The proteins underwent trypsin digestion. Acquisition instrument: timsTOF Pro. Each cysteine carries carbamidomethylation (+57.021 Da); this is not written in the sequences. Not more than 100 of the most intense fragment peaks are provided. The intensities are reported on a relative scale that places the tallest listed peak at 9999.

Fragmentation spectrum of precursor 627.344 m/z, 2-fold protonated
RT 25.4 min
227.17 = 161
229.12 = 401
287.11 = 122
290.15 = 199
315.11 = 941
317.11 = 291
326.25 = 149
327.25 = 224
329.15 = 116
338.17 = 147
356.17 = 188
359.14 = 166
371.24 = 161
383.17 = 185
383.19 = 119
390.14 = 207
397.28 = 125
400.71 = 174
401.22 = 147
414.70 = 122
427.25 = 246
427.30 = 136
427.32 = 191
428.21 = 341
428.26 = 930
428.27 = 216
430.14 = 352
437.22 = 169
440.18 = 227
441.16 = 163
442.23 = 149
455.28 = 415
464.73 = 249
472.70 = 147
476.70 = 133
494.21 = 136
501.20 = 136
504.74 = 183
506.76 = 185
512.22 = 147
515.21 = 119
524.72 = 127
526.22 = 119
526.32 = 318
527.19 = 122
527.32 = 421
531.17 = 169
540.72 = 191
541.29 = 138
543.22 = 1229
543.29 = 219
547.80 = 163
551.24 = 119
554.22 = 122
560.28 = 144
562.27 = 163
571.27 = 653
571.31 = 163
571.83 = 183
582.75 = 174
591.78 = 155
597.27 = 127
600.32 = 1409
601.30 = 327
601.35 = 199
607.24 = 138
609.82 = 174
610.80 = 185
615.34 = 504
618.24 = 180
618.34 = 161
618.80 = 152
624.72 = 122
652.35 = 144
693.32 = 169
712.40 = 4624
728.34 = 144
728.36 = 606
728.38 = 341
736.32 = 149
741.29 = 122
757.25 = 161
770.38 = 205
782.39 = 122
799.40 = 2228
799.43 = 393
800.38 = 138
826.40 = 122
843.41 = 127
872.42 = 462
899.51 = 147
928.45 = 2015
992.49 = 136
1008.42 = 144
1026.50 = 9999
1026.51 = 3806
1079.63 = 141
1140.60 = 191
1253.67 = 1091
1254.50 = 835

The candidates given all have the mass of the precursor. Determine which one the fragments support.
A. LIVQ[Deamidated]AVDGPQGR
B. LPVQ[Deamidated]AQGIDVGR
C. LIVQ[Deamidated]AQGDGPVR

LIVQ[Deamidated]AQGDGPVR, labeled C. Matches among the b and y ions: 9 for A, 1 for B and 13 for C.

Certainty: 0.99
Fragment ions:
227.17 → b2
326.25 → b3
356.17 → y7-NH3++
371.24 → y3
428.21 → int(VQ[Deamidated]AQ)
428.26 → y4
455.28 → b4
464.73 → y9++
526.32 → b5
543.29 → y5
600.32 → y6
618.34 → precursor-H2O++
728.36 → y7
782.39 → y8-NH3
799.40 → y8
928.45 → y9
1140.60 → y11
1253.67 → precursor